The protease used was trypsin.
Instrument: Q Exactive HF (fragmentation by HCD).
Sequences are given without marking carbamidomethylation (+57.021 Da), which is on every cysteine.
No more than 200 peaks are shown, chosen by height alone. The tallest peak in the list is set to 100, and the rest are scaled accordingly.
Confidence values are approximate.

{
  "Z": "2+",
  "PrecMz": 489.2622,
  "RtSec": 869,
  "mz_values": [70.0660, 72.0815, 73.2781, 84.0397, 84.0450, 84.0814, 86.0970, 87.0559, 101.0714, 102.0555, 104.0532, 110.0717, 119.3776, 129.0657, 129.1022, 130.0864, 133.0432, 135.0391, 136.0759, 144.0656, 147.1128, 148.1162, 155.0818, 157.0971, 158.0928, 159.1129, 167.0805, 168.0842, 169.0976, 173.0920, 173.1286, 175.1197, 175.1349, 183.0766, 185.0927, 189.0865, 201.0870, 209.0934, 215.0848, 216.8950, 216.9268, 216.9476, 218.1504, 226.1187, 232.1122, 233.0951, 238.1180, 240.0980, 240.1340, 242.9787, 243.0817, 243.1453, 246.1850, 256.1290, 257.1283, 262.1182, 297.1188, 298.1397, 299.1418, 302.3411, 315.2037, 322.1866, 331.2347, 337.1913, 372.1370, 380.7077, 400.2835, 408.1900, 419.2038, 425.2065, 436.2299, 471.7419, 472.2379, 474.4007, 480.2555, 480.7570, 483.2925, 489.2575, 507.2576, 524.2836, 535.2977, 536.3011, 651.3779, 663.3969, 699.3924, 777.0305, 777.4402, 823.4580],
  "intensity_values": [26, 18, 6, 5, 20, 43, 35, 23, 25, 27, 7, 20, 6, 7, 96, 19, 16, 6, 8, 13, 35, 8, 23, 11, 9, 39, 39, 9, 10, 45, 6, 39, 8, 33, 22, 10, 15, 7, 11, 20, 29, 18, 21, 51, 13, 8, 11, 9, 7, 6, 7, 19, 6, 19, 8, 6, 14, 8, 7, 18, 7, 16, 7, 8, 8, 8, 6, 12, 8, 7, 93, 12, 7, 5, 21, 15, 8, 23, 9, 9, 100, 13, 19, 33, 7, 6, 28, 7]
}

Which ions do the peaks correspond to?
y4 535.2977, y3 436.2299, a2 173.0920, imm(K-NH3) 84.0814, y1 175.1197, y5 663.3969, b2-H2O 183.0766, y6 777.4402, a1 102.0555, imm(N) 87.0559, p-H2O²⁺ 480.2555, imm(E-H2O) 84.0450, imm(V) 72.0815, y2 322.1866, p-H2O²⁺+i 480.7570, b2 201.0870, b3-H2O 297.1188, y4+i 536.3011, y1-NH3 158.0928, b5-H2O 524.2836, y6-NH3²⁺ 380.7077, y3-NH3 419.2038

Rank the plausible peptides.
EANKVNFR
ID confidence: very strong
Could also be: -

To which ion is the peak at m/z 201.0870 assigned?
Identity of m/z 201.0870: b2 - the first 2 residues (EA), charge 1+.

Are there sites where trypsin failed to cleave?
Total missed: 1 (after K4).

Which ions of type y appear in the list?
y1, y2, y3, y4, y5 and y6.